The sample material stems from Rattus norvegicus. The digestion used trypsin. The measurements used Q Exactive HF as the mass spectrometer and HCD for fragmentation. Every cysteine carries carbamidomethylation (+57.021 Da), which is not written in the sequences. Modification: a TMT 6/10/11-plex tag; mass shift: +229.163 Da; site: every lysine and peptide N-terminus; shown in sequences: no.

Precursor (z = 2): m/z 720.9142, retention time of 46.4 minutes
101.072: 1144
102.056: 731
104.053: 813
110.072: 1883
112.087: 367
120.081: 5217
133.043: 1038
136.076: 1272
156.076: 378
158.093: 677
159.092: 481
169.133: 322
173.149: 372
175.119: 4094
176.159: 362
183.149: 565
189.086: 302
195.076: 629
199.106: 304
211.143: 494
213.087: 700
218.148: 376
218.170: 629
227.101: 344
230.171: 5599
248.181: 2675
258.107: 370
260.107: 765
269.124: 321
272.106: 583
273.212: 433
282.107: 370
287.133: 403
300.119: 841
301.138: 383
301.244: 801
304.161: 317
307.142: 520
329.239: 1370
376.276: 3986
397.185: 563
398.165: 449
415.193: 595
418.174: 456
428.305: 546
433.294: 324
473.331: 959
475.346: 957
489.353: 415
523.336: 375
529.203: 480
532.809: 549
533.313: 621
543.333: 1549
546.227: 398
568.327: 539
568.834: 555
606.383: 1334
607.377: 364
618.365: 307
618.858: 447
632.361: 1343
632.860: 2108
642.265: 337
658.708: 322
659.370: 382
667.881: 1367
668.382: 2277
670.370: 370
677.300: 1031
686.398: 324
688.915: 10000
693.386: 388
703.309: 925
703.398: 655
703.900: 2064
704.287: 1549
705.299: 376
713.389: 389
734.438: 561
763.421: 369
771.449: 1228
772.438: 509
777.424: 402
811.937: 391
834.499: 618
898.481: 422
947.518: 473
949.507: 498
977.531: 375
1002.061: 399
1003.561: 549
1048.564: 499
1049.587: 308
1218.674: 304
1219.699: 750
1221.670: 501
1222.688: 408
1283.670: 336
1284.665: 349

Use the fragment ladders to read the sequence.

The precursor's neutral mass is 1439.814 Da, given m/z 720.9142 and charge 2+.

For the y series, read from the C-terminus and start from water plus a proton (19.018):
y1 376.276: +357.258 = K(+229.16)
y2 523.336: +147.060 = F
y3 670.370: +147.034 = M(+15.99)
y5 898.481: +228.111 = a gap consistent with D + L/I, or E + V, or M + P
End of the y ladder to MH+: 542.34 = a gap that this step does not resolve

The b-ion series, read from the N-terminus, with a start of 1.007 (one proton):
b1 329.239: +328.232 = V with the terminal +229.16
b2 428.305: +99.066 = V
b3 543.333: +115.028 = D
b5 771.449: +228.116 = a gap consistent with D + L/I, or E + V
Step from the last b ion to MH+ less water: 651.36 = a gap that this step does not resolve

Result: VVD[228.116 Da]M(+15.99)FK, incomplete where a mass is shown.

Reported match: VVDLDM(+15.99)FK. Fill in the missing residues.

LD accounts for the 228.116 gap (calc. 228.111).
Calculated mass 1439.810 Da; observed 1439.814 Da.

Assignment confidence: 0.99
Peak identities:
104.053 → immonium M
120.081 → immonium F
230.171 → cleaved tag
301.244 → a1
329.239 → b1
376.276 → y1
428.305 → b2
523.336 → y2
543.333 → b3
606.383 → y3-CH4SO
670.370 → y3
688.915 → parent-CH4SO++
771.449 → b5
898.481 → y5